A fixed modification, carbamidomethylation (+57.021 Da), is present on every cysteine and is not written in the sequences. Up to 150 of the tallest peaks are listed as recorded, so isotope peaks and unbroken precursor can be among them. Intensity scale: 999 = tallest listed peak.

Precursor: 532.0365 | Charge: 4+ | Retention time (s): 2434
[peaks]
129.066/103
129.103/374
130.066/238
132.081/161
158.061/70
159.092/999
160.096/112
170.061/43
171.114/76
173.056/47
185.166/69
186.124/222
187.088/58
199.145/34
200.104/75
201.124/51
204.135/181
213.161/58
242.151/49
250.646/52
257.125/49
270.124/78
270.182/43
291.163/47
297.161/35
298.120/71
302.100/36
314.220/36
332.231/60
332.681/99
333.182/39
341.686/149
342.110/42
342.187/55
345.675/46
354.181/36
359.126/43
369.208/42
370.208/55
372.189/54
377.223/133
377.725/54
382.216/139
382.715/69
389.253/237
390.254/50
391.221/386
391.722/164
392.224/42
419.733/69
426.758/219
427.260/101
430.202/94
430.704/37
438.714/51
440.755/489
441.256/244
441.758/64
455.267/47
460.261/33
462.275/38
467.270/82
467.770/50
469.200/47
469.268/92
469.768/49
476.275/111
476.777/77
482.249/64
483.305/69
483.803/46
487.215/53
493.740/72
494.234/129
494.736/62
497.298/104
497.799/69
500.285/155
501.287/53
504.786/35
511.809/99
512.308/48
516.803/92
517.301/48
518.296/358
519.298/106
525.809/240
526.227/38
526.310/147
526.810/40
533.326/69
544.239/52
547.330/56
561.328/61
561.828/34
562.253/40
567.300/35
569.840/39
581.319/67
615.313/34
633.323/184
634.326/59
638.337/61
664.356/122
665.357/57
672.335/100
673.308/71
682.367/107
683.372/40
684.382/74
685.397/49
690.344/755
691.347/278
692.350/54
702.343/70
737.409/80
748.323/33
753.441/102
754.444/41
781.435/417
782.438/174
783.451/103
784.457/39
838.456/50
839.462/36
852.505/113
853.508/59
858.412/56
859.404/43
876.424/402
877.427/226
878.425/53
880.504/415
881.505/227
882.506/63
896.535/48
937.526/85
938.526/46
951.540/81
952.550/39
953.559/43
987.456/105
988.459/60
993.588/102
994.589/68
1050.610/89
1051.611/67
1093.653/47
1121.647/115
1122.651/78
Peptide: PGGNRVTVVLGAQWGDEGKGK
Probability correct: 0.99
Chemical formula: C92H149N29O29
Monoisotopic mass: 2124.1076 Da
Matched intensity: 76%
Cleavages seen: 15 of 20
Protein: Adenylosuccinate synthetase isozyme 2 (ADSS2, P30520)
Protein's organism: Homo sapiens
What each peak is: y2 at 204.135, y3 at 332.231, y4 at 389.253, y5 at 518.296, y6 at 633.323, y7 at 690.344, y7^2+ at 345.675, y8 at 876.424, y8^2+ at 438.714, b5 at 482.249, b6 at 581.319, b6^2+ at 291.163, b7 at 682.367, b7^2+ at 341.686, b8 at 781.435, b8^2+ at 391.221, b9 at 880.504, b9^2+ at 440.755, b10 at 993.588, b10^2+ at 497.298, b11 at 1050.610, b11^2+ at 525.809, b12 at 1121.647, b12^2+ at 561.328, y1-H2O at 129.103, y2-H2O at 186.124, y3-H2O at 314.220, y5-H2O at 500.285, y5-H2O^2+ at 250.646, y6-H2O at 615.313, y7-H2O at 672.335, y8-H2O at 858.412, y8-NH3 at 859.404, y8-NH3^2+ at 430.202, y9-NH3 at 987.456, y9-H2O^2+ at 493.740, y9-NH3^2+ at 494.234, b7-H2O at 664.356, b7-H2O^2+ at 332.681, b8-H2O^2+ at 382.216, b11-H2O^2+ at 516.803, a8 at 753.441, a9 at 852.505, a12 at 1093.653, int. GA at 129.066, int. LG at 171.114, int. GD at 173.056, int. VL-CO at 185.166, int. VV at 199.145, int. AQ at 200.104, int. VT at 201.124, int. VL at 213.161, int. LGA at 242.151, int. GAQ at 257.125, int. VLG at 270.182, int. GDE at 302.100, int. LGAQ at 370.208, int. EGKG at 372.189, imm. W at 159.092, imm. W M+1 at 160.096, b7-H2O^2+ M+1 at 333.182, b7^2+ M+1 at 342.187, b8-H2O^2+ M+1 at 382.715, y4 M+1 at 390.254, b8^2+ M+1 at 391.722, b8^2+ M+2 at 392.224, y8-NH3^2+ M+1 at 430.704, b9^2+ M+1 at 441.256, b9^2+ M+2 at 441.758, y9-NH3^2+ M+1 at 494.736, b10^2+ M+1 at 497.799, y5-H2O M+1 at 501.287, b11-H2O^2+ M+1 at 517.301, y5 M+1 at 519.298, b11^2+ M+1 at 526.310, b11^2+ M+2 at 526.810, b12^2+ M+1 at 561.828, y6 M+1 at 634.326, b7-H2O M+1 at 665.357, b7 M+1 at 683.372, y7 M+1 at 691.347, y7 M+2 at 692.350, a8 M+1 at 754.444, b8 M+1 at 782.438, a9 M+1 at 853.508, y8 M+1 at 877.427, y8 M+2 at 878.425, b9 M+1 at 881.505, b9 M+2 at 882.506, y9-NH3 M+1 at 988.459, b10 M+1 at 994.589, b11 M+1 at 1051.611, b12 M+1 at 1122.651

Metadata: The biological material was derived from Homo sapiens. The proteins underwent trypsin digestion. The method of fragmentation was HCD.